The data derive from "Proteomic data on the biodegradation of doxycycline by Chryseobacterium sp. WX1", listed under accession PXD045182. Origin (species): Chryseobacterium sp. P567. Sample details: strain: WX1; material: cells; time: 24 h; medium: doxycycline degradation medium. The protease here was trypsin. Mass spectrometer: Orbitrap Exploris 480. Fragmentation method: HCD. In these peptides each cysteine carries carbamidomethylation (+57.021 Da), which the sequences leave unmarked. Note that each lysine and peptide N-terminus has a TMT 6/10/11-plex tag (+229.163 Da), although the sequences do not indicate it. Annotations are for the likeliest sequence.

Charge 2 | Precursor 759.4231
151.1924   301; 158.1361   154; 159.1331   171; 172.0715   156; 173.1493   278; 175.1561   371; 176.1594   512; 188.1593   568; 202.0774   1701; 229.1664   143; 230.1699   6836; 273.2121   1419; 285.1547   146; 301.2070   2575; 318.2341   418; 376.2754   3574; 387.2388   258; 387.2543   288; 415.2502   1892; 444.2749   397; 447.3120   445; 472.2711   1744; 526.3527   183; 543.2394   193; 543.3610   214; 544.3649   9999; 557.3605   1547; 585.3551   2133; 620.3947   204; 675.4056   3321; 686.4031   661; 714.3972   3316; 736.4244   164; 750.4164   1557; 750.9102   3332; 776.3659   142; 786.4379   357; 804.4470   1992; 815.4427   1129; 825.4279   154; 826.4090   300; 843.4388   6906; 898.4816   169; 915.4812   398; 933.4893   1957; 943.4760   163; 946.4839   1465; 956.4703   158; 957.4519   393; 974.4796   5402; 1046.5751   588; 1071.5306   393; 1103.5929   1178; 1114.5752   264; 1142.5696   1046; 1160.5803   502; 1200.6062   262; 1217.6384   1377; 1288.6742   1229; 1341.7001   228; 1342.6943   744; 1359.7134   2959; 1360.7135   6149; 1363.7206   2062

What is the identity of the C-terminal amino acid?
That is lysine (K).

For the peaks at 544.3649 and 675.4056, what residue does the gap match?
A residue mass of 131.0405, that of methionine (M), matches the observed gap of 131.0407.

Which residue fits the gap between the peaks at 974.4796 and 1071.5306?
Gap of 97.0510 observed, consistent with residue mass 97.0528 for proline (P).

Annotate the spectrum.
376.2754 (y1 +K); 447.3120 (y2 +A); 544.3649 (y3 +P); 675.4056 (y4 +M); 804.4470 (y5 +E); 933.4893 (y6 +E); 1046.5751 (y7 +L); 1103.5929 (y8 +G); 1217.6384 (y9 +N); 301.2070 (b1 +A); 415.2502 (b2 +N); 472.2711 (b3 +G); 585.3551 (b4 +L); 714.3972 (b5 +E); 843.4388 (b6 +E); 974.4796 (b7 +M); 1071.5306 (b8 +P); 1142.5696 (b9 +A); 526.3527 (y3-H2O); 786.4379 (y5-H2O); 915.4812 (y6-H2O); 1200.6062 (y9-NH3); 825.4279 (b6-H2O); 826.4090 (b6-NH3); 956.4703 (b7-H2O); 957.4519 (b7-NH3); 273.2121 (a1); 387.2543 (a2); 444.2749 (a3); 557.3605 (a4); 686.4031 (a5); 815.4427 (a6); 946.4839 (a7); 1114.5752 (a9); 750.4164 (parent-H2O²⁺); 750.9102 (parent-NH3²⁺); 172.0715 (NG internal); 285.1547 (NGL internal); 230.1699 (whole tag)

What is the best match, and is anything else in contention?
ANGLEEMPAK
Certainty: high, 99%
Alternatives: nothing close

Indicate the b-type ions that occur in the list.
b1, b2, b3, b4, b5, b6, b7, b8 and b9.

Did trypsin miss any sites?
Zero missed sites.